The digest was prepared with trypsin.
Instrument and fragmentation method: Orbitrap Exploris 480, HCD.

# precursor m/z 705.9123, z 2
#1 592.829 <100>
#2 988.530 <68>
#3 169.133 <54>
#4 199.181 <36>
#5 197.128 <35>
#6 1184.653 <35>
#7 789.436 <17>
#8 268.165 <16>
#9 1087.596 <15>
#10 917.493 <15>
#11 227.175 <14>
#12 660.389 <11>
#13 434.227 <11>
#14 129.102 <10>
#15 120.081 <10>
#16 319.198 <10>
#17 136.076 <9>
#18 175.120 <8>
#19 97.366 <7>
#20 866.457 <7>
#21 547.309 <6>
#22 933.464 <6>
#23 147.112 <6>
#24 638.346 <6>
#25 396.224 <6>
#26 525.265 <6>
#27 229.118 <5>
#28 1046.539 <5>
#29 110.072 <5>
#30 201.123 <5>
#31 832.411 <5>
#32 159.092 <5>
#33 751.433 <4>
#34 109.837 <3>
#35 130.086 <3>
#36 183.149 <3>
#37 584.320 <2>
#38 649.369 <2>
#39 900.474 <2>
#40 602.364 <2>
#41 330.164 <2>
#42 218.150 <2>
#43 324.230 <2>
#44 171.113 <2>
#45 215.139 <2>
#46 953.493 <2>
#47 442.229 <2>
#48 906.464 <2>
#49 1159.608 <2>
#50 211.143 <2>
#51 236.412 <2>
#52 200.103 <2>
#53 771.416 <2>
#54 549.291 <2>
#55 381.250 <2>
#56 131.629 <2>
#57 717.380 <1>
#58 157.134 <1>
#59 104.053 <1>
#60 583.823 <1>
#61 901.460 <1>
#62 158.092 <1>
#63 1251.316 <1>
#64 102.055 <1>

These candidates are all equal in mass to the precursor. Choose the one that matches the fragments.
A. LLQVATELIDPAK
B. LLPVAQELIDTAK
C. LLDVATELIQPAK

B
The matched b and y ions number 6 for A, 16 for B and 6 for C.

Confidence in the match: 99%
Fragment ions: 147.11 = y1, 218.15 = y2, 319.20 = y3, 434.23 = y4, 547.31 = y5, 660.39 = y6, 789.44 = y7, 917.49 = y8, 988.53 = y9, 1087.60 = y10, 1184.65 = y11, 592.83 = y11^2+, 649.37 = y12^2+, 227.18 = b2, 324.23 = b3, 751.43 = b7, 129.10 = y1-18, 130.09 = y1-17, 201.12 = y2-17, 900.47 = y8-17, 583.82 = y11-18^2+, 584.32 = y11-17^2+, 199.18 = a2, 169.13 = internal-PV-28, 171.11 = internal-VA, 183.15 = internal-LP-28, 197.13 = internal-PV, 200.10 = internal-AQ, 211.14 = internal-LP, 229.12 = internal-ID, 268.17 = internal-PVA, 330.16 = internal-IDT, 381.25 = internal-LPVA, 396.22 = internal-PVAQ, 442.23 = internal-AQEL, 525.27 = internal-PVAQE, 638.35 = internal-PVAQEL, 102.06 = Imm-E